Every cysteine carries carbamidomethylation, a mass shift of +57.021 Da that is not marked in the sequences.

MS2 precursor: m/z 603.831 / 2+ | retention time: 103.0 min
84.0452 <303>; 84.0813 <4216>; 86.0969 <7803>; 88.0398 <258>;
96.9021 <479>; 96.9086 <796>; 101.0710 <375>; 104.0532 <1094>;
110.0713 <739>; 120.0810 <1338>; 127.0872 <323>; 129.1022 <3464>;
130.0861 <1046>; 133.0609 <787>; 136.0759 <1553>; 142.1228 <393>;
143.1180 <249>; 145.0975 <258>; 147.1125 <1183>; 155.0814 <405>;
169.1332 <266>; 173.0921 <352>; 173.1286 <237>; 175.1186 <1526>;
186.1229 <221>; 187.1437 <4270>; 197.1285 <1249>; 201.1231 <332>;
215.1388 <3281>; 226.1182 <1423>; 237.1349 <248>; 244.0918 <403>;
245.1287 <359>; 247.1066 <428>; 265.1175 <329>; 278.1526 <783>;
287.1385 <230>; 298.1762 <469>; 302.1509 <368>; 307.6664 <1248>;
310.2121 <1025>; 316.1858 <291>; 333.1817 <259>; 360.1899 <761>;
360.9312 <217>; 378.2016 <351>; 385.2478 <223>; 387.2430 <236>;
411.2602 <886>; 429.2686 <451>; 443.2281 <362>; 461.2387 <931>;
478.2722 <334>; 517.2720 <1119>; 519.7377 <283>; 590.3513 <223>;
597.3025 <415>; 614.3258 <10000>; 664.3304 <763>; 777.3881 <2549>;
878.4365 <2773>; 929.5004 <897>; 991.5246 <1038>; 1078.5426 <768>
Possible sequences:
- LTITYPPSTGR picked at isotope +1 - 0.90
- KGPFIADSLMK - 0.05
Another sequence also explains some of the peaks.
Modified residues: none
Molecular formula: C54H88N14O17
Theoretical neutral mass: 1204.6452 Da
Neutral mass: 1205.647 Da (M+1 peak)
Residues whose order the peaks leave open: L1-T2, P7-G10
Peaks accounted for (top candidate): 175.1186 -> y1 +R | 517.2720 -> y5 | 614.3258 -> y6 +P | 307.6664 -> y6^2 | 777.3881 -> y7 +Y | 878.4365 -> y8 +T | 991.5246 -> y9 +I | 215.1388 -> b2 +LT | 429.2686 -> b4 +IT | 597.3025 -> y6-NH3 | 197.1285 -> b2-H2O | 310.2121 -> b3-H2O | 411.2602 -> b4-H2O | 187.1437 -> a2 | 247.1066 -> internal-TY-H2O | 265.1175 -> internal-TY | 298.1762 -> internal-TIT-H2O | 316.1858 -> internal-TIT | 360.1899 -> internal-ITY-H2O | 378.2016 -> internal-ITY | 86.0969 -> Imm-L/I | 136.0759 -> Imm-Y

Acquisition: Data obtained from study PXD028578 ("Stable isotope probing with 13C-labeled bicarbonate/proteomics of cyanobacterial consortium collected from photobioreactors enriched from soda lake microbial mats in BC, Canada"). Experimental condition: organism: cyanobacterial consortium (Candidatus Phormidium alkaliphilum with heterotrophic bacteria); material: cell pellet; treatment: 13C-bicarbonate (2% 13C); setting: stirred photobioreactor, 16:8 h light:dark. Proteolytic enzyme: trypsin. Fragment spectra were generated by HCD and measured on Q Exactive.